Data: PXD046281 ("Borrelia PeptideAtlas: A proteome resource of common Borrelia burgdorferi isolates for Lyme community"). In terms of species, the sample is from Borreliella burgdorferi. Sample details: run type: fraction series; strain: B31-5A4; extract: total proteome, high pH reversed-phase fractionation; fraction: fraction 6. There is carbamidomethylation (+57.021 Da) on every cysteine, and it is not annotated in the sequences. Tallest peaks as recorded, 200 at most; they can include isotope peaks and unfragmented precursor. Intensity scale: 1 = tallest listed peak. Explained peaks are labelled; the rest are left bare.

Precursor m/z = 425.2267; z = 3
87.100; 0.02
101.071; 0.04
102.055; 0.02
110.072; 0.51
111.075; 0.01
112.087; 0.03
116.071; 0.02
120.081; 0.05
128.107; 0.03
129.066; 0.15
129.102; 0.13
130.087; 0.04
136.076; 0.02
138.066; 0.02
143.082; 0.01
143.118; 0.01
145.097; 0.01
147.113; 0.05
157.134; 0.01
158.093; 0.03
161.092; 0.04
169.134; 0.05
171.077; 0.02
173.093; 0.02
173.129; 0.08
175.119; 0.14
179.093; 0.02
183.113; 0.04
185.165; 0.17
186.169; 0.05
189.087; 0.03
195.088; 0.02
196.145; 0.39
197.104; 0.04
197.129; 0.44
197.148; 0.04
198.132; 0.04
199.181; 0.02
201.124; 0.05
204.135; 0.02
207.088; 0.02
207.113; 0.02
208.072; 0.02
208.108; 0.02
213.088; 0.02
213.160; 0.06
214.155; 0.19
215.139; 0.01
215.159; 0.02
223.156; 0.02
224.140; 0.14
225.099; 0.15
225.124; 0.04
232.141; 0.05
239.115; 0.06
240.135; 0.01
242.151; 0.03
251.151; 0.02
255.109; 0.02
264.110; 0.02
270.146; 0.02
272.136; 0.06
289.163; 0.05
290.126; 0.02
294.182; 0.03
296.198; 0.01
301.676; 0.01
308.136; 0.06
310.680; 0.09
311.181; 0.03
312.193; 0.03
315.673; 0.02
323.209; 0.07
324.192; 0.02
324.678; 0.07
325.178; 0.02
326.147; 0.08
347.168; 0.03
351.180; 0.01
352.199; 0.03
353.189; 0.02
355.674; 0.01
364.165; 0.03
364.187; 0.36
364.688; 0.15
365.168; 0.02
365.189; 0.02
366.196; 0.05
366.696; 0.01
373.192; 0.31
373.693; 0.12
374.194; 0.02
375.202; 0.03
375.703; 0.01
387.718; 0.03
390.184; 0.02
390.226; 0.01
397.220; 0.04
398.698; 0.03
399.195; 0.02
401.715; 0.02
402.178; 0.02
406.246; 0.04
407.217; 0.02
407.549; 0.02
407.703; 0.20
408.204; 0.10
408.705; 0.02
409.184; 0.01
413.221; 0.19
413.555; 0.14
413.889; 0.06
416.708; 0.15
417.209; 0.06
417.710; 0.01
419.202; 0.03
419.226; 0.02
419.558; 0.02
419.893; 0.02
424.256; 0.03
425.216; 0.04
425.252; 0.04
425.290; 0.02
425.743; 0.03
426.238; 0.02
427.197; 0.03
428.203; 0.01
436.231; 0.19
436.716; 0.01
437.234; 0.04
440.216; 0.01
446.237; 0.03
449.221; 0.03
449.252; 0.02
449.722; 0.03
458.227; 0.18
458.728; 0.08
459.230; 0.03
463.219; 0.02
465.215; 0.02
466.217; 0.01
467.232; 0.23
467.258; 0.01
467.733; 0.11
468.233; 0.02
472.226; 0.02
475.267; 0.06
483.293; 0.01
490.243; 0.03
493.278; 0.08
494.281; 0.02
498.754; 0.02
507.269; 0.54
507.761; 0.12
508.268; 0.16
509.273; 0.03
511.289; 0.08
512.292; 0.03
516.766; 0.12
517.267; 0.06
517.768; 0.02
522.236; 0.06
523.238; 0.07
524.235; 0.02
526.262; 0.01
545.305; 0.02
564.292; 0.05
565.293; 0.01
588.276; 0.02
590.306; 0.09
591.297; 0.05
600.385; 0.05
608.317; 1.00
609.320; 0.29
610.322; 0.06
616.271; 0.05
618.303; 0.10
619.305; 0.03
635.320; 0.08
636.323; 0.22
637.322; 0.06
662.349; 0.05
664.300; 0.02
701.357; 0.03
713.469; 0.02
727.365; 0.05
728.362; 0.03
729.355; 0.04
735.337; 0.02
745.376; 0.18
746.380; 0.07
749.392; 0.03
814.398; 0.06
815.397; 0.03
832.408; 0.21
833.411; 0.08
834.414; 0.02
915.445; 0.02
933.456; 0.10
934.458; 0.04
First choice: not identified
Observed mass: 1272.658 Da